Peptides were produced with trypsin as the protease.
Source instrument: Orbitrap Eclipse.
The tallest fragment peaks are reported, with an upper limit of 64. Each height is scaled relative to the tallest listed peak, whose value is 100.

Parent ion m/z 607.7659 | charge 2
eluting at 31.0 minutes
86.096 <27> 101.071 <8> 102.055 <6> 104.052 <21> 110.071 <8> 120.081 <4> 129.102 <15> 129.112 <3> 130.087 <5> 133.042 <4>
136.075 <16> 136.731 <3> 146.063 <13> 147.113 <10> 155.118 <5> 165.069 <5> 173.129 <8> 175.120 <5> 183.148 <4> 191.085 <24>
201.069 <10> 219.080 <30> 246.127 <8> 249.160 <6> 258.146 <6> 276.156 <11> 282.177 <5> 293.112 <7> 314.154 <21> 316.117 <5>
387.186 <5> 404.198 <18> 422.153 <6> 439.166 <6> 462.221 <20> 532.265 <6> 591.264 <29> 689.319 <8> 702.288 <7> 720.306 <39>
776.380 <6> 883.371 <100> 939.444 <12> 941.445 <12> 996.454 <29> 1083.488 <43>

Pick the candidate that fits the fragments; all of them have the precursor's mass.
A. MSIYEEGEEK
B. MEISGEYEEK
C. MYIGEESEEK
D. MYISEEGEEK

Which one? A, MSIYEEGEEK. In terms of matched b and y ions, the counts are 9 for A, 3 for B, 3 for C and 6 for D.

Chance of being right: 99%
Assignments: y1 (147.113), y2 (276.156), y4 (462.221), y5 (591.264), y6 (720.306), y7 (883.371), y8 (996.454), y9 (1083.488), b2 (219.080), y1-18 (129.102), y1-17 (130.087), y2-18 (258.146), y3-18 (387.186), b2-18 (201.069), b3-18 (314.154), a2 (191.085), internal YE (293.112), internal EEG (316.117), Imm-L/I (86.096), Imm-E (102.055), Imm-M (104.052), Imm-Y (136.075)